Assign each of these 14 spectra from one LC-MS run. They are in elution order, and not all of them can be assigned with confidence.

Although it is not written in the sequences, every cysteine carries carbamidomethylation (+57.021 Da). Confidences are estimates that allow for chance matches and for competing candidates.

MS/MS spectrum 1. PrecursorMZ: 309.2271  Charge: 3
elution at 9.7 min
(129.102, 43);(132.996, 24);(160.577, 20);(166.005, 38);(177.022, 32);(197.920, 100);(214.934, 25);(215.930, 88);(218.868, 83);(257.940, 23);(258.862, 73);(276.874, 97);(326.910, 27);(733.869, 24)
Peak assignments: none
Suggested sequence: no peptide assigned

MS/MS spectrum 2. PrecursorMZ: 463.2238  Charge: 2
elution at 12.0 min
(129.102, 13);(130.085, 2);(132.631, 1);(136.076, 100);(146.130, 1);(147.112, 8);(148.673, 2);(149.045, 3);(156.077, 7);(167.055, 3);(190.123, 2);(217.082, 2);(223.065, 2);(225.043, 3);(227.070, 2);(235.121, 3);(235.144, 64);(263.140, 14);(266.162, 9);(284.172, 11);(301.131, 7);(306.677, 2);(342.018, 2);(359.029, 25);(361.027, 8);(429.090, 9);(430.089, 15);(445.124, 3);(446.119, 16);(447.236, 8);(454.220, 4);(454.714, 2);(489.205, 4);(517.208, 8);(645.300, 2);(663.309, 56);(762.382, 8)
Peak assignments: 147.112 is y1; 284.172 is y2; 447.236 is y3; 663.309 is y5; 762.382 is y6; 263.140 is b2; 129.102 is y1-H2O; 130.085 is y1-NH3; 266.162 is y2-H2O; 645.300 is y5-H2O; 235.144 is a2; 454.220 is precursor-H2O(2+); 454.714 is precursor-NH3(2+); 217.082 is int. SE; 301.131 is int. YH; 517.208 is int. SEYH; 136.076 is imm Y
Suggested sequence: YVSEYHK
Confidence: 90%
Other possibilities: none close

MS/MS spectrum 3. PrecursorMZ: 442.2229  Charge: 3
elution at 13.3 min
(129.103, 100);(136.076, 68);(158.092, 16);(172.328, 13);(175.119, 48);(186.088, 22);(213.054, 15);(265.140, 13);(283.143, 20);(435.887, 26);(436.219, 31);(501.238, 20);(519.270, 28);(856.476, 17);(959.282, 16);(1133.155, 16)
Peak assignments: none
Suggested sequence: unassigned

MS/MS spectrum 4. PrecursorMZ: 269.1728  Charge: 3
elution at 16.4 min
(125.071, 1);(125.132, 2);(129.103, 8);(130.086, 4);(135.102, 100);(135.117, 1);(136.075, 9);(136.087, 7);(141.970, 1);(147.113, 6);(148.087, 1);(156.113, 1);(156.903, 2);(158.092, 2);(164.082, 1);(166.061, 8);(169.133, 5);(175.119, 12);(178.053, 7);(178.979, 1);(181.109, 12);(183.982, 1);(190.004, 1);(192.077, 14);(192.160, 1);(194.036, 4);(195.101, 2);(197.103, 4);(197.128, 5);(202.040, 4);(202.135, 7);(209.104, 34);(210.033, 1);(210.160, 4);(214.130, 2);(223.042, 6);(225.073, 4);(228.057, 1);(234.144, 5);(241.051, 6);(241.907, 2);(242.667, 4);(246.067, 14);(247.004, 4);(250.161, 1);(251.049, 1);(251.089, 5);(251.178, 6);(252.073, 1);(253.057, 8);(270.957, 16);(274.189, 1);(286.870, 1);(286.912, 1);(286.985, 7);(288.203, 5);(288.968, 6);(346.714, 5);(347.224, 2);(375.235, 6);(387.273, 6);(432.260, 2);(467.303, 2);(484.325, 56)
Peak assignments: 175.119 is y1; 288.203 is y2; 387.273 is y3; 484.325 is y4; 242.667 is y4(2+); 346.714 is y6(2+); 158.092 is y1-NH3; 467.303 is y4-NH3
Suggested sequence: LAHPVIR
Confidence: 85%
Other possibilities: none close

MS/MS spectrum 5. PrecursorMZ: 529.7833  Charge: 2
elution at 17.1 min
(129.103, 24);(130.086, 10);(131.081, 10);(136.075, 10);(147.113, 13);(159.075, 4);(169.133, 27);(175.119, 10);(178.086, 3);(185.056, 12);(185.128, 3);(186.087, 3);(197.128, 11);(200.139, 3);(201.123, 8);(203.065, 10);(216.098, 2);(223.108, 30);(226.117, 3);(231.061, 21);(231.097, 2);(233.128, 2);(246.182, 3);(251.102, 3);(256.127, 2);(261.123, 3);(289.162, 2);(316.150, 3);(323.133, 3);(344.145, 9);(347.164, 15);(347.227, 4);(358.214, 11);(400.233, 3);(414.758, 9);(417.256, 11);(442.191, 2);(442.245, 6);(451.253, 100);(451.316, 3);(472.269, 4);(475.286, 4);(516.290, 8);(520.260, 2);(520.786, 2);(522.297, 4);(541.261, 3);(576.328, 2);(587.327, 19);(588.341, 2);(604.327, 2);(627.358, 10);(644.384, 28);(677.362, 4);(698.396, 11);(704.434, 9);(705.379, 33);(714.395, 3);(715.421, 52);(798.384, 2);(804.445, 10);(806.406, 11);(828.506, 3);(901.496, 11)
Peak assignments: 147.113 is y1; 417.256 is y3; 644.384 is y5; 715.421 is y6; 358.214 is y6(2+); 828.506 is y7; 414.758 is y7(2+); 472.269 is y8(2+); 231.061 is b2; 344.145 is b3; 129.103 is y1-H2O; 130.086 is y1-NH3; 400.233 is y3-NH3; 627.358 is y5-NH3; 698.396 is y6-NH3; 203.065 is a2; 316.150 is a3
Suggested sequence: DDIANINRK
Confidence: 95%
Other possibilities: none close
Probable second peptide in the scan: SAPVTEGATVK/2 at m/z 530.29, with 159.075 is b2; 246.182 is y2; 256.127 is b3; 347.227 is y3; 475.286 is y5; 604.327 is y6; 705.379 is y7; 804.445 is y8; 901.496 is y9

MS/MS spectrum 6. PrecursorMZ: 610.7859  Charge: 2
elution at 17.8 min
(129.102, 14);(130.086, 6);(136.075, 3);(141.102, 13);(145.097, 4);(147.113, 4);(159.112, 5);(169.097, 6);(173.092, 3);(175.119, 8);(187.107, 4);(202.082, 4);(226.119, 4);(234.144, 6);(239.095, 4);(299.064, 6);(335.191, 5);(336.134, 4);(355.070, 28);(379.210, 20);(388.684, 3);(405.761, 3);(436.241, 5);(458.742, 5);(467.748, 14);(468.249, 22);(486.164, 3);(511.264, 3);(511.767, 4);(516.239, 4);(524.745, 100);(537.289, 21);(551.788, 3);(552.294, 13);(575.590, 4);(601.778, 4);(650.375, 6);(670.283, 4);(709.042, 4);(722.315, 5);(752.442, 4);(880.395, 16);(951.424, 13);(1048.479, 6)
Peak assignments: 175.119 is y1; 379.210 is y3; 722.315 is y6; 880.395 is y8; 951.424 is y9; 1048.479 is y10; 524.745 is y10(2+); 173.092 is b2; 516.239 is y10-NH3(2+); 145.097 is a2; 601.778 is precursor-H2O(2+); 141.102 is int. AP-CO; 169.097 is int. AP; 226.119 is int. PAG
Suggested sequence: TAPAGTNNDGFR
Confidence: 95%
Other possibilities: none close

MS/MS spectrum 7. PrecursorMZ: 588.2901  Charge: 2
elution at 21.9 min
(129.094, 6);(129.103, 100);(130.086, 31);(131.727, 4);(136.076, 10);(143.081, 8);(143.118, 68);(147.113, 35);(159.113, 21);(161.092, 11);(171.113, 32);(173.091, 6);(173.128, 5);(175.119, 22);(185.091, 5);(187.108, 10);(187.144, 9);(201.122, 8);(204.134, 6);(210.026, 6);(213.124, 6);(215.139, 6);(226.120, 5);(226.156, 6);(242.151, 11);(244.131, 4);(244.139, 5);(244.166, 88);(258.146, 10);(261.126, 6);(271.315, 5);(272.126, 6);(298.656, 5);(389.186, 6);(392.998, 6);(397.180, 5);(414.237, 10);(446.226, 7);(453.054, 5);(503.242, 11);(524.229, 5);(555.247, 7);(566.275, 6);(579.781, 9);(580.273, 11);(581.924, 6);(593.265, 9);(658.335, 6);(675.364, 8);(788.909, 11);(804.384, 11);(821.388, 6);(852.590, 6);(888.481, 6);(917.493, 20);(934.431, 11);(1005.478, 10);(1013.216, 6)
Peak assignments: 147.113 is y1; 244.166 is y2; 446.226 is y4; 593.265 is y5; 934.431 is y8; 1005.478 is y9; 503.242 is y9(2+); 171.113 is b2; 242.151 is b3; 129.103 is y1-H2O; 130.086 is y1-NH3; 226.156 is y2-H2O; 143.118 is a2; 579.781 is precursor-NH3(2+); 261.126 is int. LM(+15.99)
Suggested sequence: GLANNLM(+15.99)SDPK
Confidence: 85%
Other possibilities: none close

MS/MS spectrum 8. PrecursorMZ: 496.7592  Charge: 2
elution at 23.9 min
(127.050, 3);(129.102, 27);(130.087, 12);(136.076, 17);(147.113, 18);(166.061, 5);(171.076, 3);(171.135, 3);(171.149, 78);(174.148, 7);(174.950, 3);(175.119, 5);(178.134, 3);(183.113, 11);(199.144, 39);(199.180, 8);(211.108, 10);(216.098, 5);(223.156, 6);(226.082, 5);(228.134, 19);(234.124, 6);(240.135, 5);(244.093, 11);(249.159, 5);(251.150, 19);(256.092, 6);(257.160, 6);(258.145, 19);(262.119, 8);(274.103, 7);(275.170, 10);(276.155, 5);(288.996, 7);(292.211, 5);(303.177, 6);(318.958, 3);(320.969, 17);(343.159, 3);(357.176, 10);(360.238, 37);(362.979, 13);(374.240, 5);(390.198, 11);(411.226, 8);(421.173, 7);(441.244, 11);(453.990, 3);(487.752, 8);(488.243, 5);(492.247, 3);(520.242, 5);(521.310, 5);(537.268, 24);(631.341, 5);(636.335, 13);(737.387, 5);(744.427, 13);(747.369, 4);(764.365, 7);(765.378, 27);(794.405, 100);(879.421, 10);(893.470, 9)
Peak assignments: 147.113 is y1; 276.155 is y2; 390.198 is y3; 537.268 is y4; 636.335 is y5; 765.378 is y6; 879.421 is y7; 228.134 is b2; 357.176 is b3; 129.102 is y1-H2O; 130.087 is y1-NH3; 258.145 is y2-H2O; 520.242 is y4-NH3; 747.369 is y6-H2O; 211.108 is b2-NH3; 487.752 is precursor-H2O(2+); 488.243 is precursor-NH3(2+); 343.159 is int. NEV
Suggested sequence: LNEVFNEK
Confidence: 90%
Other possibilities: none close

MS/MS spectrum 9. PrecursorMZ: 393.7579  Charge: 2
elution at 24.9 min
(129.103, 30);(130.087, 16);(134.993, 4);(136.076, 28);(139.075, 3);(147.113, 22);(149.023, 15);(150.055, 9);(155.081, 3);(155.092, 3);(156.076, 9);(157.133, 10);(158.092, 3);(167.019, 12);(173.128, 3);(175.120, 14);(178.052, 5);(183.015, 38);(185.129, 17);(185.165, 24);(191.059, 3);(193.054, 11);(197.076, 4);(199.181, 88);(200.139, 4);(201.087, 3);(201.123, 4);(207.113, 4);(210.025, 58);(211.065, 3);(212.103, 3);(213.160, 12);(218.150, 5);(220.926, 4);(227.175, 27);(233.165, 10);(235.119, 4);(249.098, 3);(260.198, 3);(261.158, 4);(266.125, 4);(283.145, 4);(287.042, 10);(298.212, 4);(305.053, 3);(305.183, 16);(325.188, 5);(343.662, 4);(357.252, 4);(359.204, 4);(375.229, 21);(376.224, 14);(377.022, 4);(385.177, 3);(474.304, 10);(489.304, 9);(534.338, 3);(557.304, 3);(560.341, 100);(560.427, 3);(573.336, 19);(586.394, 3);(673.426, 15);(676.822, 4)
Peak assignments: 147.113 is y1; 218.150 is y2; 305.183 is y3; 376.224 is y4; 489.304 is y5; 560.341 is y6; 673.426 is y7; 227.175 is b2; 298.212 is b3; 129.103 is y1-H2O; 130.087 is y1-NH3; 200.139 is y2-H2O; 201.123 is y2-NH3; 199.181 is a2; 157.133 is int. IA-CO; 185.129 is int. IA
Suggested sequence: LIALASAK
Confidence: 98%
Other possibilities: none close

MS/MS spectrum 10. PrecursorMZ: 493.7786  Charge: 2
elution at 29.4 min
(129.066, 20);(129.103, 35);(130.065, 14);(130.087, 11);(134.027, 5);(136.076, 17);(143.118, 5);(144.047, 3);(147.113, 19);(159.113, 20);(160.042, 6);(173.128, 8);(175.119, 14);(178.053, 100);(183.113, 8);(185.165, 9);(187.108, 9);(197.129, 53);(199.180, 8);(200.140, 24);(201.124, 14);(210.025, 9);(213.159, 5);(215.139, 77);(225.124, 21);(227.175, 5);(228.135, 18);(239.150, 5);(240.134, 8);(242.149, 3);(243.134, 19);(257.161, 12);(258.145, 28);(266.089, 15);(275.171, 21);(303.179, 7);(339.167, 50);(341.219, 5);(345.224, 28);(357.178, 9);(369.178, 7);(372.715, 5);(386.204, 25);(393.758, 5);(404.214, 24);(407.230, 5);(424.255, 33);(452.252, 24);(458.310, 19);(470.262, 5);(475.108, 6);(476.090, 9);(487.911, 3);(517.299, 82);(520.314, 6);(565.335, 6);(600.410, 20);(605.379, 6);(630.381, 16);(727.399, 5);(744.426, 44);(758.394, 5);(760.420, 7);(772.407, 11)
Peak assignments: 147.113 is y1; 275.171 is y2; 404.214 is y3; 517.299 is y4; 630.381 is y5; 744.426 is y6; 372.715 is y6(2+); 243.134 is b2; 357.178 is b3; 470.262 is b4; 129.103 is y1-H2O; 130.087 is y1-NH3; 257.161 is y2-H2O; 258.145 is y2-NH3; 386.204 is y3-H2O; 727.399 is y6-NH3; 225.124 is b2-H2O; 339.167 is b3-H2O; 452.252 is b4-H2O; 565.335 is b5-H2O; 215.139 is a2; 199.180 is int. IL-CO; 200.140 is int. IN-CO; 227.175 is int. IL; 228.135 is int. IN; 341.219 is int. INI
Suggested sequence: EINILEQK
Confidence: 98%
Other possibilities: none close

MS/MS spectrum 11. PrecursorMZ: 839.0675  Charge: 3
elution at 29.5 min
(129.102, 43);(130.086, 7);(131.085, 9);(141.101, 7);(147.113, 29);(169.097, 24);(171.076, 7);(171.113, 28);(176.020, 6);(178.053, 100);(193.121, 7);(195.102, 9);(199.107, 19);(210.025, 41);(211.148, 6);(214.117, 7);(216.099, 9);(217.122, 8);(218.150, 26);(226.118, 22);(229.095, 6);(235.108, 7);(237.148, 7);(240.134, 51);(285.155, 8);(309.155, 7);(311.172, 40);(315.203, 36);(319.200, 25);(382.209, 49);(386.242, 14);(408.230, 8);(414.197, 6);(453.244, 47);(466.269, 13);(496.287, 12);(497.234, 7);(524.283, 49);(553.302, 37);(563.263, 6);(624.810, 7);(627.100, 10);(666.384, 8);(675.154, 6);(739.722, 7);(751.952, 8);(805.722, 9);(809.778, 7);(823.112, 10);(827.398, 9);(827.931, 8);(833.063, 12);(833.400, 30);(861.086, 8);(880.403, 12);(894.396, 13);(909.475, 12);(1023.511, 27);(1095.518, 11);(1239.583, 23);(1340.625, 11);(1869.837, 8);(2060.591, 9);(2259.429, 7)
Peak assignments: 147.113 is y1; 218.150 is y2; 319.200 is y3; 466.269 is y4; 553.302 is y5; 666.384 is y6; 909.475 is y8; 1023.511 is y9; 1239.583 is y11; 1340.625 is y12; 199.107 is b2; 414.197 is b4; 129.102 is y1-H2O; 130.086 is y1-NH3; 309.155 is b3-H2O; 171.113 is a2; 833.063 is precursor-H2O(3+); 833.400 is precursor-NH3(3+)
Suggested sequence: TPQSSQKPSSFTSENNELSFTAK
Confidence: 99%
Other possibilities: none close

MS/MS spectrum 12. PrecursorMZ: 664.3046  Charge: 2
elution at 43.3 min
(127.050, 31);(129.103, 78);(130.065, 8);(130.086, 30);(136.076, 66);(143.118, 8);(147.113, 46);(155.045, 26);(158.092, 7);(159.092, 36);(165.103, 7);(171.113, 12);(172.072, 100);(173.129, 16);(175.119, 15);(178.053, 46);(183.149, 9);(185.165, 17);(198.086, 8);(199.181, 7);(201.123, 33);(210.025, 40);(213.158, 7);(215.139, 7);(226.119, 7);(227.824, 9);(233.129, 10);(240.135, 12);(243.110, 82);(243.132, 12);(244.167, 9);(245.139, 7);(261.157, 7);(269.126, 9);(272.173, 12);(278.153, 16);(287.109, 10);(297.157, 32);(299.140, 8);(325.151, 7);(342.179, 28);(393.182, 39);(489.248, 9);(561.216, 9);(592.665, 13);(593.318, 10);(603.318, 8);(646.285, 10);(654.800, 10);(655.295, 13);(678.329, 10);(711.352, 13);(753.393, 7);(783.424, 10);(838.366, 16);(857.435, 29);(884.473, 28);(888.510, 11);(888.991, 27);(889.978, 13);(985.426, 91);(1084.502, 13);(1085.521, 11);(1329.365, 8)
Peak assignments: none
Suggested sequence: no reliable match

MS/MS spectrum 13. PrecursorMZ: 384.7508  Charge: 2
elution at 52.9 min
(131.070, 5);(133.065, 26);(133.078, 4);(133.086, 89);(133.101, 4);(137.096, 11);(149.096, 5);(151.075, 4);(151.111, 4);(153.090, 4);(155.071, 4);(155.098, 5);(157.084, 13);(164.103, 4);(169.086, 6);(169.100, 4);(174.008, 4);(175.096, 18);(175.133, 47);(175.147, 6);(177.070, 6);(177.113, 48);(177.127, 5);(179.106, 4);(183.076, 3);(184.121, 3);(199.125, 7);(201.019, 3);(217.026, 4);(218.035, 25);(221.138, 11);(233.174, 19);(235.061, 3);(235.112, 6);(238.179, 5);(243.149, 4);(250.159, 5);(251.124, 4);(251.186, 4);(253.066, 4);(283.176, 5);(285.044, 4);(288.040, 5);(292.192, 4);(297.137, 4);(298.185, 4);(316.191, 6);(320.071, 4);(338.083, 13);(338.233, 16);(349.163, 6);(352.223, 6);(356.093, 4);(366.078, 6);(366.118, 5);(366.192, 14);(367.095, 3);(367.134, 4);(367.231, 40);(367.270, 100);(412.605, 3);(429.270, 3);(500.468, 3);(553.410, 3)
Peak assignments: none
Suggested sequence: none found

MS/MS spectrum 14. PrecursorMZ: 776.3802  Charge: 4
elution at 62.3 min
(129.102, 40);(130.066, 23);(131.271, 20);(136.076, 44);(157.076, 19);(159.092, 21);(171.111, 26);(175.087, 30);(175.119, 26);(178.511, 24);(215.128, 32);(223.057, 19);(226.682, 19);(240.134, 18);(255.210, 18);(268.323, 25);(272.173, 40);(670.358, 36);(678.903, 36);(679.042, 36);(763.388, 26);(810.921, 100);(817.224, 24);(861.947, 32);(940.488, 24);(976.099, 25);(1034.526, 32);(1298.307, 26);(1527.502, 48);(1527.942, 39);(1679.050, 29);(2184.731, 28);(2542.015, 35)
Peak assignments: none
Suggested sequence: unknown

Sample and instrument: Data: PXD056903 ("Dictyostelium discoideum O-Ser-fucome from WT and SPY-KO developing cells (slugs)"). Material from Dictyostelium discoideum was analysed. Anti-FOS antibody bead immunoprecipitation from CHAPS lysate, elution with methylfucoside in urea, reduction, alkylation, LysC/trypsin digestion, C18 cleanup; nanoLC 75 min gradient, Q Exactive Plus, stepped HCD, top 20. The sample: strain: AX3; genotype: wild type; treatment: immunoprecipitation with anti-O-Ser-fucose antibody; extract: anti-FOS immunoprecipitate. Protein digestion was performed with trypsin. The measurements used Q Exactive Plus as the mass spectrometer and HCD for fragmentation.